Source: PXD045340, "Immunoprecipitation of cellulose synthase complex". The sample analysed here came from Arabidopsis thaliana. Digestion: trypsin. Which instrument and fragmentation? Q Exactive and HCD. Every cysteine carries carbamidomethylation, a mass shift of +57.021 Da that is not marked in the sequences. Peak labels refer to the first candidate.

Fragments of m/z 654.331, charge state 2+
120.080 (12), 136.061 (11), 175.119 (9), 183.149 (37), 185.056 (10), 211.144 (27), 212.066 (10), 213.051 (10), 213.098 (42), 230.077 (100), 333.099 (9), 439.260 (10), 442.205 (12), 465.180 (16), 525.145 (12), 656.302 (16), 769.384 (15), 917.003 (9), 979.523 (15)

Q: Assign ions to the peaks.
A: 213.098 is y2 | 442.205 is y4 | 656.302 is y6 | 769.384 is y7 | 979.523 is y9 | 230.077 is b2 | 212.066 is b2-H2O | 213.051 is b2-NH3 | 183.149 is internal-PL-CO | 211.144 is internal-PL

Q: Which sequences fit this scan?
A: DNVPLIDVTQHG, very strong, 99%

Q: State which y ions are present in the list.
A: y2, y4, y6, y7 and y9.

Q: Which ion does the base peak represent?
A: Assignment for m/z 230.077: b2, i.e. the first 2 residues (DN), charge 1+.

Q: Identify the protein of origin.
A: Large ribosomal subunit protein uL15y (RPL27AB, Q9LR33), residues 93 to 104; number of other genes with the same peptide: 1.